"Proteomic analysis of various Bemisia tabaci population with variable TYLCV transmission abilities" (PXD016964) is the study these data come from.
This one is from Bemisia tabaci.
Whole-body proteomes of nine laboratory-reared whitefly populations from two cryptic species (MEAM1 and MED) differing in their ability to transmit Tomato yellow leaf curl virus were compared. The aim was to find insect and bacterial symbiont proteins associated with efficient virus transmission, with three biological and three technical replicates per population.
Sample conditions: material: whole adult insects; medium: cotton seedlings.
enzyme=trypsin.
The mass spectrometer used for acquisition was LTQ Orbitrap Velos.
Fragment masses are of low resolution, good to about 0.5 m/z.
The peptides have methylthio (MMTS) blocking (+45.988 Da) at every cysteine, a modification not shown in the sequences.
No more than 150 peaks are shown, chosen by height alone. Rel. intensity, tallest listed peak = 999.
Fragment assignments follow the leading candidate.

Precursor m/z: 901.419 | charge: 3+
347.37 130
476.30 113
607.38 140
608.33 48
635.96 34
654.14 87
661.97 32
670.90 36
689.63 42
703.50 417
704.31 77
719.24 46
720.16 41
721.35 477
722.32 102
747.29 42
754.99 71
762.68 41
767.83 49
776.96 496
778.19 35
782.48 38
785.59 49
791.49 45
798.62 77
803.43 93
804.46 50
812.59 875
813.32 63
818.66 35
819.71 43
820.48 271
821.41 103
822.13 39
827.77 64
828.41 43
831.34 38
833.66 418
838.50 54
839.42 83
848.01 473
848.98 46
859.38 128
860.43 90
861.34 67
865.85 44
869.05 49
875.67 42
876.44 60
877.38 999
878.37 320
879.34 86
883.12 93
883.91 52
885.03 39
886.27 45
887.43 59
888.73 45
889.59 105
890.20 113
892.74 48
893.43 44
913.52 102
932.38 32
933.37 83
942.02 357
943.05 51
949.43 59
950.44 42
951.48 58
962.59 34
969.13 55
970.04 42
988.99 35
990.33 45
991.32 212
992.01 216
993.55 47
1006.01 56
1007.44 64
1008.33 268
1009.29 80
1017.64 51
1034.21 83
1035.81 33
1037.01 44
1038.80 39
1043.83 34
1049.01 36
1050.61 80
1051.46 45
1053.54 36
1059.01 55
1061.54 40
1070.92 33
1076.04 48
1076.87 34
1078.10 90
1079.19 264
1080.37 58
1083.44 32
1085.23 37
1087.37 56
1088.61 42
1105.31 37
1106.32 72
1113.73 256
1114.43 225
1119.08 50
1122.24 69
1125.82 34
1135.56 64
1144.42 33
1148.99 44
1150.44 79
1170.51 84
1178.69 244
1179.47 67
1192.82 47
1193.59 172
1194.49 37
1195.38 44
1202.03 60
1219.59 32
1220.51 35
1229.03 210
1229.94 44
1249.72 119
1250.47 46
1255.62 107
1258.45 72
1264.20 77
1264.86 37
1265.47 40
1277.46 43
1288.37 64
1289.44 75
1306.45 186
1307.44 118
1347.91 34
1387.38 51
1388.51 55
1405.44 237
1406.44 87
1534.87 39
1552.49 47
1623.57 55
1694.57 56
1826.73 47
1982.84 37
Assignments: 347.37 = y3; 476.30 = y4; 607.38 = y5; 608.33 = y5 13C; 654.14 = b12²⁺; 703.50 = b13²⁺; 721.35 = y6; 722.32 = y6 13C; 776.96 = b14²⁺; 803.43 = y7-NH3 or b15-H2O²⁺; 812.59 = b15²⁺; 820.48 = y7; 821.41 = y7 13C; 848.01 = b16²⁺; 859.38 = y8-H2O; 860.43 = y8-H2O 13C; 877.38 = y8; 878.37 = y8 13C; 913.52 = b17²⁺; 933.37 = b18-H2O²⁺ or b18-NH3²⁺; 942.02 = b18²⁺; 991.32 = b19²⁺ or y9-NH3; 1008.33 = y9; 1009.29 = y9 13C; 1078.10 = y20-H2O²⁺; 1114.43 = b21²⁺; 1150.44 = y11; 1178.69 = b22²⁺; 1193.59 = b11; 1194.49 = b11 13C; 1202.03 = y22²⁺; 1229.03 = b23²⁺; 1249.72 = y23-H2O²⁺; 1255.62 = b24-H2O²⁺; 1306.45 = b12; 1307.44 = b12 13C; 1405.44 = b13; 1406.44 = b13 13C
Top candidate: SVLDDSEDNFAIVFAAMGVNMETAR
ID confidence: 0.99
Protein match: Vacuolar proton pump subunit B (BEMITA_LOCUS14145, A0A7S5HG76) | Location: 204-228 | Protein's organism: Bemisia tabaci | Order taken from the database: S1-L3, D4-A11, A24-R25